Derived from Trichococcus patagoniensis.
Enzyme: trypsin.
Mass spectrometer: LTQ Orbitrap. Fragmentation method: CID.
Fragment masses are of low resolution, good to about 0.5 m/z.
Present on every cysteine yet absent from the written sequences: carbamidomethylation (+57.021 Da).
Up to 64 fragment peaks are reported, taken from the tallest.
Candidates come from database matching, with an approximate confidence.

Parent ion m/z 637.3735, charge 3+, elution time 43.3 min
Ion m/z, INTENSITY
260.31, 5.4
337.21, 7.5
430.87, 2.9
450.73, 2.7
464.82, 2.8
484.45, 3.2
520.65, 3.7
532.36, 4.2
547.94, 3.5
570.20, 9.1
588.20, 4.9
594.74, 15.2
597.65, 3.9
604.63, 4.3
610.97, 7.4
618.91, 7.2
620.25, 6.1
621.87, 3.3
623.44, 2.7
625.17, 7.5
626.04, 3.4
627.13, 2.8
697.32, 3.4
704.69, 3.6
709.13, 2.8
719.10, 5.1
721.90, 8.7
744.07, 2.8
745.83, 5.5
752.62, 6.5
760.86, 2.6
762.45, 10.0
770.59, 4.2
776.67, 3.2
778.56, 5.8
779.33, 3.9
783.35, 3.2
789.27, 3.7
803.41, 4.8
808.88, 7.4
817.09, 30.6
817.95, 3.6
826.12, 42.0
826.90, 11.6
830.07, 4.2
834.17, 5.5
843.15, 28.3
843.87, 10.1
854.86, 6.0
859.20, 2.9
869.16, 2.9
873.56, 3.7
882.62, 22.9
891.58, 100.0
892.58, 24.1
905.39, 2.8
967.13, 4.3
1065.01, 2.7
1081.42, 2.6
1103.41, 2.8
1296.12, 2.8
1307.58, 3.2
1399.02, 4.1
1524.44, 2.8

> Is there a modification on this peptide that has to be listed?
No, none to report.

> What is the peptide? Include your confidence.
KPEIVERLEVLQSELK
Match probability: 99%
Other possibilities: n/a

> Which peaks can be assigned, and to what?
260.31 = y2, 721.90 = y12 2+, 778.56 = y13 2+, 843.15 = y14 2+, 891.58 = y15 2+, 594.74 = y15 3+, 547.94 = b9 2+, 826.12 = b14 2+, 337.21 = b3-H2O, 817.09 = b14-H2O 2+, 882.62 = b15 2+ or y15-H2O 2+